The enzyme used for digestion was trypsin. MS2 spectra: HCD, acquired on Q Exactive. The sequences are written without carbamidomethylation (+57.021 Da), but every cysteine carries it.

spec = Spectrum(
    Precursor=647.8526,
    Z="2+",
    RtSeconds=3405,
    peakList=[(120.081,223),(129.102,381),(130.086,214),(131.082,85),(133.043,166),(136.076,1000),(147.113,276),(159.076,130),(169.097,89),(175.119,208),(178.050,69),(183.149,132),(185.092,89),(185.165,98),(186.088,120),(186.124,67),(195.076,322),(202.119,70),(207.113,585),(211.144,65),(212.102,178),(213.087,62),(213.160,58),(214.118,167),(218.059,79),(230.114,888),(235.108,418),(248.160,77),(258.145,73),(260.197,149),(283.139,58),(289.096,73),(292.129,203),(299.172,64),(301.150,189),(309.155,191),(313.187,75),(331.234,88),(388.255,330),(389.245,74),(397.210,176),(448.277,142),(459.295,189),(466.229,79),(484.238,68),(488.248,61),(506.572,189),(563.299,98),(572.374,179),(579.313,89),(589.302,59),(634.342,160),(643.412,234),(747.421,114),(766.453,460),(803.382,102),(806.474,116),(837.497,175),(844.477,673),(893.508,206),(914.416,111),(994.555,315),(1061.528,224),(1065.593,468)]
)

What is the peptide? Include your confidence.
TQATSYALAGALK, 0.99

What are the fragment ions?
- y1-H2O, 129.102
- y1-NH3, 130.086
- imm Y, 136.076
- y1, 147.113
- a2, 202.119
- internal YA-CO, 207.113
- b2-H2O, 212.102
- b2-NH3, 213.087
- b2, 230.114
- internal YA, 235.108
- y2, 260.197
- b3-H2O, 283.139
- b3, 301.150
- internal ALAG, 313.187
- y3, 331.234
- y4, 388.255
- y5, 459.295
- y6, 572.374
- y7, 643.412
- y8, 806.474
- y9, 893.508
- y10, 994.555
- y11, 1065.593

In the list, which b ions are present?
b2 and b3.

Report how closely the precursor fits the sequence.
Using the theoretical m/z of 647.8537, one obtains an error of -1.7 ppm.

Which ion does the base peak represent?
It is imm Y at m/z 136.076: the immonium ion of tyrosine.

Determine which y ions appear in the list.
y1, y2, y3, y4, y5, y6, y7, y8, y9, y10 and y11.